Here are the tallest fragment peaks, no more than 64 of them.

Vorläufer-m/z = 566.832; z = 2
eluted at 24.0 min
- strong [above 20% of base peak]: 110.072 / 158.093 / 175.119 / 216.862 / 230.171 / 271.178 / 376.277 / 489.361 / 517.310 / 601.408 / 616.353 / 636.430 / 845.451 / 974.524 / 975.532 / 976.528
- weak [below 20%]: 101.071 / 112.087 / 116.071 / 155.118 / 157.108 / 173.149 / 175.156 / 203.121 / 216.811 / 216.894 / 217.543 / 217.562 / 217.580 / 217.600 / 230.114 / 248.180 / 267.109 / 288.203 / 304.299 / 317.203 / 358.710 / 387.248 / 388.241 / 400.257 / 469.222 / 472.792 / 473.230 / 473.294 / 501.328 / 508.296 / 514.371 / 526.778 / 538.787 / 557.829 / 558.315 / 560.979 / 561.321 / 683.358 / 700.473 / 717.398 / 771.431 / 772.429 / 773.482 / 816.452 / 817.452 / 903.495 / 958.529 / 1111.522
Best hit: [+229.1629]-SALDTQLR
Conf.: near certain, 99%
Other possibilities: none in contention
Modifications: a TMT 6/10/11-plex tag on the N-terminus
Molecular formula: C45[13C]4H86N13[15N]O16
Calculated monoisotopic mass: 1131.6451 Da
Intensity explained: 44%
Bonds covered: 7 of 7
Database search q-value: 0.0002
Protein: Solute carrier family 38 member 10 (Slc38a10, E9PT23)
Protein positions: 1067-1074
Organism: Rattus norvegicus
Observed mass: 1131.649 Da
Residues whose order the peaks leave open: none
Fragment matches: 175.12: y1; 616.35: b4; 517.31: y4; 230.17: tag ion; 845.45: b6; 158.09: y1-NH3; 271.18: y2-NH3; 317.20: b1; 958.53: b7; 558.32: parent-NH3++; 717.40: b5; 101.07: imm Q; 112.09: imm R-NH3; 557.83: parent-H2O++; 816.45: y7; 817.45: y7 isotope; 157.11: y1-H2O; 288.20: y2; 501.33: b3; 388.24: b2

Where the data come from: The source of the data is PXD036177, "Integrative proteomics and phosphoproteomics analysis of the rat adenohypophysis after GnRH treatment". The sample originates from Rattus norvegicus. Sample details: material: adenohypophysis; multiplexed conditions: negative control and GnRH (gonadorelin) treated. Digestion was done with trypsin. MS/MS on Q Exactive HF, fragmentation by HCD.